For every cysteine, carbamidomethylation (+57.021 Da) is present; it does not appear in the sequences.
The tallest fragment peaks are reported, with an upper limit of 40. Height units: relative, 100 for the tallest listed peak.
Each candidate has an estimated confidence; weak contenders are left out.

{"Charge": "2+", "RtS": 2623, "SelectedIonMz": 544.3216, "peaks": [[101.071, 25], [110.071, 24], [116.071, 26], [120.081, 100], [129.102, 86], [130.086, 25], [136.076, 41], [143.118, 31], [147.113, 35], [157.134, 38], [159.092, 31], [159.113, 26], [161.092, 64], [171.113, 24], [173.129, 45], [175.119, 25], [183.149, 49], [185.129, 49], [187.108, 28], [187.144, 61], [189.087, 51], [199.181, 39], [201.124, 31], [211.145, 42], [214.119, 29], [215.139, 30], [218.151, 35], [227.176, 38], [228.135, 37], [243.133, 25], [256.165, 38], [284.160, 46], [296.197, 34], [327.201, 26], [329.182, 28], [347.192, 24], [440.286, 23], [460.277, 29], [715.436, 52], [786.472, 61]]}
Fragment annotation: {"y_1-H2O": 129.102, "y_1-NH3": 130.086, "y_1": 147.113, "a_2": 161.092, "b_2": 189.087, "y_2-NH3": 201.124, "internal-AAA": 214.119, "y_2": 218.151, "internal-IAA": 256.165, "b_3-H2O": 284.160, "internal-IAAA": 327.201, "y_3-H2O": 329.182, "y_3": 347.192, "y_4": 460.277, "y_7": 715.436, "y_8": 786.472}
Top hit: TSIAAALLEAK, very high, 99%
Modifications: none | Molecular formula: C48H86N12O16 | Theoretical neutral mass: 1086.6285 Da | Precursor error: +0.2 ppm | Matched intensity: 43% | Bonds covered: 7 of 10 | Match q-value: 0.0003

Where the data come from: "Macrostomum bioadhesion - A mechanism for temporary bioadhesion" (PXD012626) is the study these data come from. The specimen is from Macrostomum lignano. Sample details: strain: DV1. Proteins were subjected to digestion with trypsin. The instrument in this experiment was Q Exactive; ions were fragmented by HCD.